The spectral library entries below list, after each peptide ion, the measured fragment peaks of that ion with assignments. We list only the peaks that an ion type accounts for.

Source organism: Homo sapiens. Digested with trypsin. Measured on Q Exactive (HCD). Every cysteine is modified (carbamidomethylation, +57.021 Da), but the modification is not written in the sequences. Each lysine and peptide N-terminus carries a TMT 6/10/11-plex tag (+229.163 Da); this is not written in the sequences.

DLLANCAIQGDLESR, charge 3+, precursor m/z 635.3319
  133.043/155 [immonium C(cam)]
  158.093/88 [y1-NH3]
  175.119/150 [y1]
  186.087/139 [AN internal]
  230.170/208 [whole tag]
  242.149/62 [IQ internal]
  245.124/81 [y2-NH3]
  262.151/441 [y2]
  345.197/277 [b1]
  391.194/59 [y3]
  393.690/76 [y7-H2O^2+]
  430.286/114 [a2]
  458.281/603 [b2]
  504.278/508 [y4]
  543.370/69 [a3]
  571.366/999 [b3]
  619.305/87 [y5]
  642.403/830 [b4]
  676.326/482 [y6]
  756.446/421 [b5]
  786.376/139 [y7-H2O]
  787.359/252 [y7-NH3]
  804.385/488 [y7]
  888.483/111 [a6]
  916.479/189 [b6]
  917.469/311 [y8]
  970.491/62 [b7-NH3]
  987.514/165 [b7]
Probability: 0.99

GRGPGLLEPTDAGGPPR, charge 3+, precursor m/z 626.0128
  175.119/304 [y1]
  222.150/97 [b2^2+]
  230.170/914 [whole tag]
  352.197/429 [y3-NH3]
  384.240/117 [b6^2+]
  440.782/188 [b7^2+]
  483.267/224 [y5]
  505.302/445 [b8^2+]
  554.303/999 [y6]
  637.363/393 [b5-NH3]
  652.858/98 [b11-H2O^2+]
  661.867/518 [b11^2+]
  669.331/191 [y7]
  725.895/187 [b13^2+]
  750.448/267 [b6-NH3]
  754.404/261 [b14^2+]
  767.474/80 [b6]
  770.379/268 [y8]
  867.429/677 [y9]
  992.569/91 [b8-NH3]
  1009.598/92 [b8]
Probability: 0.99

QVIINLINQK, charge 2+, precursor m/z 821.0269
  228.135/78 [IN internal]
  230.170/999 [whole tag]
  330.234/285 [a1]
  341.219/123 [IIN internal]
  358.229/893 [b1]
  376.276/360 [y1]
  429.302/213 [a2]
  457.297/808 [b2]
  487.308/50 [y2-NH3]
  504.335/214 [y2]
  542.387/94 [a3]
  570.382/675 [b3]
  601.352/66 [y3-NH3]
  618.378/457 [y3]
  683.466/334 [b4]
  731.462/229 [y4]
  769.514/42 [a5]
  797.509/424 [b5]
  812.515/129 [precursor-NH3^2+]
  844.547/126 [y5]
  882.600/57 [a6]
  910.593/311 [b6]
  941.562/59 [y6-NH3]
  958.589/257 [y6]
  1023.677/126 [b7]
  1071.674/223 [y7]
  1137.721/57 [b8]
  1184.757/172 [y8]
  1283.824/123 [y9]
Probability: 0.99

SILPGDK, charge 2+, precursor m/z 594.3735
  230.170/671 [whole tag]
  289.207/132 [a1]
  317.202/456 [b1]
  323.191/32 [y4^2+]
  376.276/532 [y1]
  402.291/231 [a2]
  412.275/72 [b2-H2O]
  430.286/677 [b2]
  491.299/56 [y2]
  515.376/123 [a3]
  543.370/550 [b3]
  548.324/83 [y3]
  585.369/32 [precursor-H2O^2+]
  645.377/999 [y4]
  758.461/195 [y5]
  812.471/154 [b6]
  871.548/53 [y6]
Probability: 0.99

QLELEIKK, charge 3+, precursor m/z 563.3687
  230.170/999 [whole tag]
  330.234/75 [a1]
  358.229/325 [b1]
  376.275/385 [y1]
  423.812/272 [y3^2+]
  471.314/180 [b2]
  488.335/62 [y4^2+]
  544.877/200 [y5^2+]
  557.695/132 [precursor-NH3^3+]
  600.353/360 [b3]
  609.397/86 [y6^2+]
  665.937/193 [y7^2+]
  713.441/147 [b4]
  733.533/81 [y2]
  842.480/269 [b5]
  955.569/65 [b6]
  975.663/150 [y4]
Probability: 0.99